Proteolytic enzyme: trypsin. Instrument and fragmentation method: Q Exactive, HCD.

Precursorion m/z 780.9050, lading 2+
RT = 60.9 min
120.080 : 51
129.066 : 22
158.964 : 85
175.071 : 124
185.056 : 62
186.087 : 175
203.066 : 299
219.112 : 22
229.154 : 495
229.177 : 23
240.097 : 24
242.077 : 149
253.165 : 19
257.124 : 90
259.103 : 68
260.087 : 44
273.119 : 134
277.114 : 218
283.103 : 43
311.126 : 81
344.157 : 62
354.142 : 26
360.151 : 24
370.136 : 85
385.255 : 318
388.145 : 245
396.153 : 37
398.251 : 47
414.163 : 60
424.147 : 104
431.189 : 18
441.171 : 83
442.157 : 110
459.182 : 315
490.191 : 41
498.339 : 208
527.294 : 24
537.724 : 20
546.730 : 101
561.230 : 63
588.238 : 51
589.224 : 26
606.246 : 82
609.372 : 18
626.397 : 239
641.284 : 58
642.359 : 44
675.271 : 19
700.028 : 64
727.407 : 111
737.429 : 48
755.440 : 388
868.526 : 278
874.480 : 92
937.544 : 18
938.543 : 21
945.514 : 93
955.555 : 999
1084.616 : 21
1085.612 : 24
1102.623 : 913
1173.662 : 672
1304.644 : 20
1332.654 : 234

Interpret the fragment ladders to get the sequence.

A precursor at m/z 780.9050 with charge 2+ means a neutral mass of 1559.795 Da.

y-ion ladder, read starting at the C-terminus, from H2O plus a proton (19.018):
y2 229.154: +210.136 = a gap, perhaps L/I + P
y3 385.255: +156.101 = R
y4 498.339: +113.084 = L/I
y5 626.397: +128.058 = Q
y6 755.440: +129.043 = E
y7 868.526: +113.086 = L/I
y8 955.555: +87.029 = S
y9 1102.623: +147.068 = F
y10 1173.662: +71.039 = A
Between the last y ion and the whole peptide (MH+): 387.14 = unidentified residues

b series, read from the N-terminus, starting from a proton (1.007):
b2 203.066: +202.059 = a gap, perhaps A + M, or C + V, or D + S
b3 260.087: +57.021 = G
b4 388.145: +128.058 = Q
b5 459.182: +71.037 = A
b6 606.246: +147.064 = F
b ion 1332.654: +726.408 = unidentified residues
Subtracting water and the last b ion from MH+: 210.14 = a gap, perhaps L/I + P

Putting the steps together: <202.059>GQAFSLEQLR<210.136>. This is not a full sequence. Leu and Ile weigh the same, so both are written L.

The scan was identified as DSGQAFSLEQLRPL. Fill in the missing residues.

The gap of 202.059 is DS, calculated 202.059.
The gap of 210.136 is PL, calculated 210.137.
Total: 1559.794 Da calculated, 1559.795 Da from the precursor.

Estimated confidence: confident, 99%
Interpreted peaks: 120.080 is F immonium, 175.071 is a2+, 185.056 is b2-H2O+, 186.087 is int. GQ, 203.066 is b2+, 219.112 is int. AF, 229.154 is y2+, 242.077 is b3-H2O+, 257.124 is int. GQA, 260.087 is b3+, 273.119 is int. SGQ, 344.157 is int. SGQA, 360.151 is a4+, 370.136 is b4-H2O+, 385.255 is y3+, 388.145 is b4+, 398.251 is int. QLR, 431.189 is a5+, 441.171 is b5-H2O+, 442.157 is b5-NH3+, 459.182 is b5+, 498.339 is y4+, 527.294 is int. EQLR, 588.238 is b6-H2O+, 589.224 is b6-NH3+, 606.246 is b6+, 609.372 is y5-NH3+, 626.397 is y5+, 642.359 is y11-H2O++, 675.271 is b7-H2O+, 737.429 is y6-H2O+, 755.440 is y6+, 868.526 is y7+, 937.544 is y8-H2O+, 938.543 is y8-H2O+ 13C, 955.555 is y8+, 1084.616 is y9-H2O+, 1085.612 is y9-H2O+ 13C, 1102.623 is y9+, 1173.662 is y10+, 1332.654 is b12+